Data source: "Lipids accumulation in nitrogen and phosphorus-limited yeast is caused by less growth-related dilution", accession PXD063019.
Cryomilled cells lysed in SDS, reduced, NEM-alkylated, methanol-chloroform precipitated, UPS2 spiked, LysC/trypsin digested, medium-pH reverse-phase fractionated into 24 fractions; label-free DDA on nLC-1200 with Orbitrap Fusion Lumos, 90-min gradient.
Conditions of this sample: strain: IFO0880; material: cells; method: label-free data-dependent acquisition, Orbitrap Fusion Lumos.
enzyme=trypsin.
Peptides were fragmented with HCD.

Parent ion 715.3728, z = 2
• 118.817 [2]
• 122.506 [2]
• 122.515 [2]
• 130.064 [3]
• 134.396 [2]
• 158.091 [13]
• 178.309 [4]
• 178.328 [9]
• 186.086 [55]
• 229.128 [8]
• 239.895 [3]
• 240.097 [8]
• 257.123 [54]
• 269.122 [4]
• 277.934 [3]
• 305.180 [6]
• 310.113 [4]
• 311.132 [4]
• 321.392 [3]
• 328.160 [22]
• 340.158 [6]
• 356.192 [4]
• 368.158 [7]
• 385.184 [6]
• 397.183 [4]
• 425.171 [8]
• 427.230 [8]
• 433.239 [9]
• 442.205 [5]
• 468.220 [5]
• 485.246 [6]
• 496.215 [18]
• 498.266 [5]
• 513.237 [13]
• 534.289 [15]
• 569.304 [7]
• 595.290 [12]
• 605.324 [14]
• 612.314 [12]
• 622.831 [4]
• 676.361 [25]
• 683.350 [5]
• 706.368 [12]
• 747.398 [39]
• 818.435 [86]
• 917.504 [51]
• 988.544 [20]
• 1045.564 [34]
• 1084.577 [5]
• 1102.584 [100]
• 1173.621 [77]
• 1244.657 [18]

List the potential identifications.
NAAAGGAVAAAATGAASK 99%

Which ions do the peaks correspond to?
[(305.180, "y3 +ASK"), (433.239, "y5 +GA"), (534.289, "y6 +T"), (605.324, "y7 +A"), (676.361, "y8 +A"), (747.398, "y9 +A"), (818.435, "y10 +A"), (917.504, "y11 +V"), (988.544, "y12 +A"), (1045.564, "y13 +G"), (1102.584, "y14 +G"), (1173.621, "y15 +A"), (1244.657, "y16 +A"), (622.831, "y16++"), (186.086, "b2 +NA"), (257.123, "b3 +A"), (328.160, "b4 +A"), (385.184, "b5 +G"), (442.205, "b6 +G"), (513.237, "b7 +A"), (612.314, "b8 +V"), (683.350, "b9 +A"), (1084.577, "y14-H2O"), (240.097, "b3-NH3"), (311.132, "b4-NH3"), (368.158, "b5-NH3"), (425.171, "b6-NH3"), (496.215, "b7-NH3"), (595.290, "b8-NH3"), (158.091, "a2"), (229.128, "a3"), (485.246, "a7"), (706.368, "parent-H2O++")]

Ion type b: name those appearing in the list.
b2, b3, b4, b5, b6, b7, b8 and b9.

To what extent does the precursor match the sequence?
Expected m/z 715.3733; deviation -0.7 ppm.